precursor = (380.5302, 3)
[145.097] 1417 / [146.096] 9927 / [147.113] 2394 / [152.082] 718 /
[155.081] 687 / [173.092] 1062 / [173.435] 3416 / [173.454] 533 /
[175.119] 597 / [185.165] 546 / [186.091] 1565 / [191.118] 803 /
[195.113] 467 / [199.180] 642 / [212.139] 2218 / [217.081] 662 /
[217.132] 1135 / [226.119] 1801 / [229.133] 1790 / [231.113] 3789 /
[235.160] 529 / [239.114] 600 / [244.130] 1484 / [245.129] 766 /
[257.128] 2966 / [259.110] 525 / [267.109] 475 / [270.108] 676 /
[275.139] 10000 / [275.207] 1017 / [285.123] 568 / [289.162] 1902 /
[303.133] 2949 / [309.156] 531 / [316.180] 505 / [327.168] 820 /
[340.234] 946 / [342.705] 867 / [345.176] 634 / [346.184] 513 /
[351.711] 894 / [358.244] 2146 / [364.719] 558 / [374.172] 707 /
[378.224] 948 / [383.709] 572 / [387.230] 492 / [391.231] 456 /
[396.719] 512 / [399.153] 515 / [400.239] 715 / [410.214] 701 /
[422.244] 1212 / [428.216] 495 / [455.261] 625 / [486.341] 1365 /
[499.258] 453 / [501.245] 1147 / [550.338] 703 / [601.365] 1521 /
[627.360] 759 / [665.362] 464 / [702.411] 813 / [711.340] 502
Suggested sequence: [+26.0157]-EFATDKM[+15.9949]KK
Probability correct: 80%
Neutral mass: 1138.569 Da
Marked peaks: {"147.113": "y(1)+", "275.139": "a(2)+", "275.207": "y(2)+", "285.123": "b(2)-H2O+", "303.133": "b(2)+", "327.168": "int. TDK-H2O", "345.176": "int. TDK", "351.711": "y(6)-CH4SO++", "358.244": "y(3)-CH4SO+", "374.172": "b(3)+", "383.709": "y(6)++", "422.244": "y(3)+", "486.341": "y(4)-CH4SO+", "550.338": "y(4)+", "601.365": "y(5)-CH4SO+", "665.362": "y(5)+", "702.411": "y(6)-CH4SO+"}

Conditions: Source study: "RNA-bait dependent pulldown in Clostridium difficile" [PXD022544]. Sample organism: Clostridioides difficile 630. Bait RNAs coupled to adaptor-biotin streptavidin Dynabeads M-270; lysate applied, washed, eluted with LDS sample buffer; LC-MS/MS on Orbitrap Fusion. Sample details: strain: 630; material: cell lysate; extract: RNA-bait pull-down eluate (streptavidin beads). The peptides come from proteins digested with trypsin. Recorded with HCD fragmentation (instrument: Orbitrap Fusion).